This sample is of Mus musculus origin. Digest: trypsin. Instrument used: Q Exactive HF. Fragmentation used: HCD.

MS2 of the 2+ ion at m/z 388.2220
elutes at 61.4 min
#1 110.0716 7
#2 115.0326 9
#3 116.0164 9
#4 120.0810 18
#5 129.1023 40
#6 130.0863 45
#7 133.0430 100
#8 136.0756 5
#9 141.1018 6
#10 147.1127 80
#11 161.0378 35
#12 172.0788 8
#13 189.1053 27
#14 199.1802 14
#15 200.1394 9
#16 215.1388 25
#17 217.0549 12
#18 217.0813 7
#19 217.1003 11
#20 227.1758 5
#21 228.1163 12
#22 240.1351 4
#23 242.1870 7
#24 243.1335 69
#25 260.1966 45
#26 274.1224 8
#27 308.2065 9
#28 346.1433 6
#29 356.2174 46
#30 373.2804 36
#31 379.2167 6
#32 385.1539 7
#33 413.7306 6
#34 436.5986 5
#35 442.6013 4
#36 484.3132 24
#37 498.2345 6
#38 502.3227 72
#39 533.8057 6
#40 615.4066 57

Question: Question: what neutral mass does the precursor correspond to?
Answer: 774.429 Da, from (m/z − 1.00728) × 2.

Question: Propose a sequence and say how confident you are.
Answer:
* GCLELIK | almost certain

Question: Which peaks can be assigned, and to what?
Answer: 129.1023 y1-H2O, 130.0863 y1-NH3, 133.0430 a2, 147.1127 y1, 161.0378 b2, 189.1053 internal-CL-CO, 199.1802 internal-LI-CO, 215.1388 internal-LE-CO, 217.1003 internal-CL, 227.1758 internal-LI, 242.1870 y2-H2O, 243.1335 internal-LE, 260.1966 y2, 274.1224 b3, 308.2065 y5++, 346.1433 internal-CLE, 356.2174 internal-LEL, 373.2804 y3, 379.2167 precursor-H2O++, 385.1539 b4-H2O, 484.3132 y4-H2O, 498.2345 b5-H2O, 502.3227 y4, 615.4066 y5

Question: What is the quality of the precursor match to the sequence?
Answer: By calculation the m/z is 388.2228, which means an error of -2.0 ppm.

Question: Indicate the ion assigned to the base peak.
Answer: The signal at m/z 133.0430 is annotated a2: the first 2 residues (GC), charge 1+, minus CO.

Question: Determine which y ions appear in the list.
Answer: y1, y2, y3, y4 and y5.

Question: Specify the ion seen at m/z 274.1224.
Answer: The signal at m/z 274.1224 corresponds to b3, namely the first 3 residues (GCL), charge 1+.